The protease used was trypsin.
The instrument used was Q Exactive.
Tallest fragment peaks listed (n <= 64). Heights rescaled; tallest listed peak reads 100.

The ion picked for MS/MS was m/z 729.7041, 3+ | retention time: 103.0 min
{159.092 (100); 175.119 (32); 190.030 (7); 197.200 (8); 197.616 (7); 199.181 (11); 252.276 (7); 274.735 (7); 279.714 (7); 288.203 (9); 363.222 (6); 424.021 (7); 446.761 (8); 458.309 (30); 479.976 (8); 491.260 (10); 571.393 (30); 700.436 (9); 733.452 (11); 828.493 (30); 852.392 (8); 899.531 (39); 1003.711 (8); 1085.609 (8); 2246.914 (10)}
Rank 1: NPPTVPMDYSWAQELGLIR
How sure: 0.99
Elemental formula: C99H151N25O29S
Calculated monoisotopic mass: 2186.0830 Da
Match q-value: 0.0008
Neutral mass: 2186.090 Da
Residues the ladder does not order: N1-D8, Y9-S10, G16-L17
Ion assignments:
{159.092 (100) imm. W; 175.119 (32) y1; 190.030 (7) ?; 197.200 (8) ?; 197.616 (7) ?; 199.181 (11) ?; 252.276 (7) ?; 274.735 (7) ?; 279.714 (7) ?; 288.203 (9) y2; 363.222 (6) ?; 424.021 (7) ?; 446.761 (8) ?; 458.309 (30) y4; 479.976 (8) ?; 491.260 (10) b5-18; 571.393 (30) y5; 700.436 (9) y6; 733.452 (11) ?; 828.493 (30) y7; 852.392 (8) b8; 899.531 (39) y8; 1003.711 (8) ?; 1085.609 (8) y9; 2246.914 (10) ?}